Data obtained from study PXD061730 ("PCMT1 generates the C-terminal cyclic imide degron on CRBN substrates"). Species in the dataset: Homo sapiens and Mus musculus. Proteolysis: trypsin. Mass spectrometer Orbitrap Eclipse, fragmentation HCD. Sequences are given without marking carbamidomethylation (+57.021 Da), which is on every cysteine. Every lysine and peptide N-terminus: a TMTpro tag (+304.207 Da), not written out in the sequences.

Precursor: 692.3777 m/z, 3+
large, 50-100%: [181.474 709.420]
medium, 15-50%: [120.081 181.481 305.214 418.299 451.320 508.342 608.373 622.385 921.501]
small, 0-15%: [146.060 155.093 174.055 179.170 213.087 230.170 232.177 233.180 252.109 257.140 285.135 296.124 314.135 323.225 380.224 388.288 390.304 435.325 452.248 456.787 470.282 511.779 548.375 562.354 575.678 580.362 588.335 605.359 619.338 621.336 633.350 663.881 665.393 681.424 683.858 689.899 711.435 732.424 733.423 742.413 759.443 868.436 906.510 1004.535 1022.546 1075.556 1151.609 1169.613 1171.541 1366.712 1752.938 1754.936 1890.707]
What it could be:
* IW(kyn)TPDTFFHNGK, 0.90
Formula: C85[13C]14H145N19[15N]4O25; Intensity explained: 58%; Order taken from the database: P4-D5
Fragment ions: 120.081 F immonium; 213.087 internal PD; 252.109 internal HN; 257.140 internal FH-CO; 285.135 internal FH; 296.124 internal TPD-H2O; 305.214 cleaved tag; 314.135 internal TPD; 380.224 y4++; 390.304 a1; 418.299 b1; 451.320 y1; 508.342 y2; 605.359 y3-NH3; 608.373 b2; 622.385 y3; 681.424 a3; 683.858 y9++; 709.420 b3; 742.413 y4-NH3; 759.443 y4; 906.510 y5; 921.501 b5; 1004.535 b6-H2O; 1022.546 b6; 1151.609 b7-H2O; 1169.613 b7; 1366.712 y9